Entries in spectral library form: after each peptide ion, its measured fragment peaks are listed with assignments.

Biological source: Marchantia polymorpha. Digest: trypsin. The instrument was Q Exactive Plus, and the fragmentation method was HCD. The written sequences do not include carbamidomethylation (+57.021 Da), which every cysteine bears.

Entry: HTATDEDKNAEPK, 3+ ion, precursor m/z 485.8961
101.108	3	K immonium
102.055	9	E immonium
110.072	89	H immonium
116.071	2	?
128.082	3	?
129.093	3	?
129.102	63	y1-18
130.086	11	y1-17
138.066	3	?
145.098	6	internal TA-28
147.113	25	y1
158.092	5	internal NA-28
166.098	4	?
173.092	8	internal TA
175.119	9	?
186.088	7	internal NA
195.088	5	?
195.113	3	?
211.119	5	a2
221.103	7	b2-18
226.119	8	?
226.155	21	y2-18
227.103	3	internal EP
239.114	28	b2
244.127	2	internal DK
244.165	100	y2
249.098	10	?
262.151	4	?
267.108	10	?
272.171	4	?
287.639	4	?
310.151	2	b3
315.130	3	internal NAE
335.182	3	y6-17^2
343.696	6	y6^2
355.197	5	y3-18
363.138	2	?
380.192	2	?
381.146	2	?
393.189	6	b4-18
401.207	11	y7^2
411.197	4	b4
421.710	6	?
437.216	3	?
442.279	3	?
443.225	4	internal KNAE
444.244	5	y4
448.220	2	?
456.724	12	y8-18^2
464.551	3	?
465.731	3	y8^2
468.216	2	?
468.707	3	?
474.217	4	?
476.226	3	?
477.223	13	?
479.891	33	parent-18^3
488.208	2	?
488.708	3	?
489.202	3	?
497.713	8	b9-18^2
508.217	11	b5-18
519.239	3	?
523.232	3	?
526.226	18	b5
533.234	3	b10-18^2
533.729	4	b10-17^2
541.261	3	y5-17
542.237	5	b10^2
558.289	17	y5
573.768	7	y10^2
575.247	4	?
583.755	4	?
584.747	3	?
588.750	3	?
589.243	7	?
591.307	5	?
592.761	3	?
597.757	6	b11-18^2
598.250	6	b11-17^2
606.758	5	b11^2
609.286	9	y11^2
627.279	2	?
631.268	2	?
637.255	6	b6-18
650.803	3	y12-18^2
655.269	11	b6
659.807	9	y12^2
664.799	4	?
686.382	4	y6
705.352	16	?
752.281	11	b7-18
769.307	3	?
770.296	15	b7
787.325	7	?
801.406	5	y7
898.389	3	b8
974.400	3	?
1045.460	3	?
1075.458	3	?
Match confidence: 0.99

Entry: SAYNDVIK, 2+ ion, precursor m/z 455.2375
101.071	6	?
102.055	3	?
104.053	14	?
112.087	3	?
115.086	3	?
120.081	100	?
129.066	3	?
129.102	12	y1-18
130.086	9	y1-17
131.081	92	a2
133.061	3	?
136.075	64	Y immonium
141.065	2	b2-18
142.068	4	?
143.118	13	?
145.097	3	?
147.112	19	y1
159.076	35	b2
159.112	3	?
165.102	3	?
169.096	3	?
171.112	4	?
173.092	6	?
173.128	6	?
175.119	21	?
176.107	29	?
187.090	26	?
190.072	3	?
197.128	13	?
201.123	4	?
207.112	7	?
215.139	21	?
219.148	3	?
221.128	28	?
230.077	2	?
231.112	30	?
232.138	3	?
233.093	2	?
235.092	28	?
235.143	10	?
243.135	5	?
245.625	8	?
246.155	7	?
249.124	12	?
250.120	4	?
252.123	2	?
260.196	15	y2
263.088	27	?
272.172	6	?
274.118	8	?
276.134	4	?
278.112	7	?
285.145	2	?
302.149	26	?
317.143	8	?
320.159	5	?
329.145	10	internal NDV
329.191	5	?
334.663	7	?
335.149	43	?
359.264	7	y3
362.157	2	?
376.201	2	y6^2
393.139	23	internal YND
393.190	10	?
409.219	3	?
426.246	26	?
440.222	4	?
447.183	3	?
457.252	10	?
464.219	6	?
473.216	4	?
474.289	6	y4
490.243	37	?
492.205	9	internal YNDV
504.226	3	?
518.295	2	?
521.248	14	?
525.312	5	?
530.205	3	?
547.227	31	?
571.306	4	y5-17
577.287	3	?
588.335	21	y5
589.312	6	?
596.349	27	?
604.321	15	?
646.296	10	?
646.351	4	?
660.349	24	?
662.344	4	?
668.319	14	?
693.338	3	?
697.401	7	?
740.328	2	?
751.397	46	y6
761.396	6	?
777.333	6	?
822.429	5	y7
837.381	7	?
Match confidence: 0.99

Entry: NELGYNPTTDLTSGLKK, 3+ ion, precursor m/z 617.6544
101.071	6	?
102.055	30	E immonium
104.053	7	?
120.081	14	?
129.102	34	y1-18
130.086	11	y1-17
136.075	38	Y immonium
143.118	8	?
147.113	21	y1
157.061	6	?
159.112	86	?
169.097	6	?
171.076	5	?
171.113	13	?
173.129	5	?
175.119	10	?
181.060	7	?
183.112	5	?
183.149	29	?
185.055	8	?
185.092	7	?
187.107	27	?
189.068	5	?
193.097	19	?
197.127	6	?
199.071	20	?
199.107	7	?
199.180	7	?
200.138	6	?
201.124	6	?
203.102	5	?
211.143	17	?
212.103	5	?
213.086	6	?
215.139	15	?
216.098	60	a2
221.092	16	?
225.122	7	?
226.081	26	b2-18
243.133	12	?
244.092	69	b2
244.129	35	?
275.207	7	y2
278.113	13	?
295.127	5	?
298.139	8	?
299.171	13	?
328.112	8	?
334.175	6	internal LGY
335.134	11	internal GYN
347.174	5	?
357.177	22	b3
375.168	10	internal YNP
393.223	7	?
393.683	58	?
415.180	5	internal PTTD
428.741	7	?
432.227	69	?
445.314	5	y4
448.217	8	internal LGYN
459.255	51	?
532.350	6	y5
543.310	12	?
574.289	12	?
578.284	5	?
580.828	46	y11^2
580.911	6	?
608.332	6	?
629.331	8	y12-17^2
633.393	14	y6
637.851	23	y12^2
656.395	11	?
689.305	8	?
739.377	5	y14-17^2
746.472	9	y7
747.368	33	?
747.895	31	y14^2
748.384	14	?
777.400	6	?
785.440	26	?
786.358	100	?
804.433	21	y15^2
830.297	7	?
856.475	69	?
860.453	33	y16-17^2
861.494	20	y8
891.486	6	?
899.442	9	?
901.334	7	?
962.550	27	y9
963.540	6	?
996.498	16	?
1014.409	6	?
1048.511	40	?
1063.587	10	y10
1066.590	7	?
1067.609	5	?
1142.630	6	y11-18
1160.647	55	y11
1274.674	7	y12
Match confidence: 0.99